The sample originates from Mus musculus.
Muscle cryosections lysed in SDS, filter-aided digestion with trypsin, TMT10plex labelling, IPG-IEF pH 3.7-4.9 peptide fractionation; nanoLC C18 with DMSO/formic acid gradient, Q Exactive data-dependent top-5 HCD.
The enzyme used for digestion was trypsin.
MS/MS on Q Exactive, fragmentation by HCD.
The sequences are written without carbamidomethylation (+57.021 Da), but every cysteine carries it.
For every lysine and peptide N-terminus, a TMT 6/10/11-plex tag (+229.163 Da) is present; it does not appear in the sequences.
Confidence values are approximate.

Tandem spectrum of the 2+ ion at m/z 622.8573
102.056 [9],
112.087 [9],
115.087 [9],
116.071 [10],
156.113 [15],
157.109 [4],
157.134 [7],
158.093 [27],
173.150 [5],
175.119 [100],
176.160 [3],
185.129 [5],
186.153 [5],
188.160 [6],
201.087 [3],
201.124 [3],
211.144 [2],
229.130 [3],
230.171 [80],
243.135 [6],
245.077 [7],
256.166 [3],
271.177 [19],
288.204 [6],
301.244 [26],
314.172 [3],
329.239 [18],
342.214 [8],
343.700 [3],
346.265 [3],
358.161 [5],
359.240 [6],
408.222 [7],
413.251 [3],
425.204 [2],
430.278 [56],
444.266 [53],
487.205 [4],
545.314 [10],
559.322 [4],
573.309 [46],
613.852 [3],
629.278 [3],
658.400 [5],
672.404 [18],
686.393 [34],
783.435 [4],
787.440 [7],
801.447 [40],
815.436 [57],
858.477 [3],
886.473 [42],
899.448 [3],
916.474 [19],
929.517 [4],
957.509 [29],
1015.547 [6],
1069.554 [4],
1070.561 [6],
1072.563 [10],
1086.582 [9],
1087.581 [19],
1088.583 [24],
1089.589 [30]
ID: VDELEAALR (99%)
Modifications: only the fixed ones
Chemical formula: C51[13C]4H94N13[15N]O18
Precursor error: +2.0 ppm
Measured neutral mass: 1243.700 Da
Annotation:
102.056	Imm-E
112.087	Imm-R-NH3
157.109	y1-H2O
157.134	AL-CO internal
158.093	y1-NH3
175.119	y1
185.129	AL internal
201.087	EA internal
230.171	intact tag
243.135	EL internal
245.077	DE internal
256.166	AAL internal
271.177	y2-NH3
288.204	y2
301.244	a1
314.172	LEA internal
329.239	b1
342.214	y3-NH3
358.161	DEL internal
359.240	y3
413.251	y4-NH3
430.278	y4
444.266	b2
487.205	DELE internal
545.314	a3
559.322	y5
573.309	b3
613.852	precursor-H2O++
658.400	a4
672.404	y6
686.393	b4
783.435	y7-H2O
787.440	a5
801.447	y7
815.436	b5
858.477	a6
886.473	b6
899.448	y8-NH3
916.474	y8
929.517	a7
957.509	b7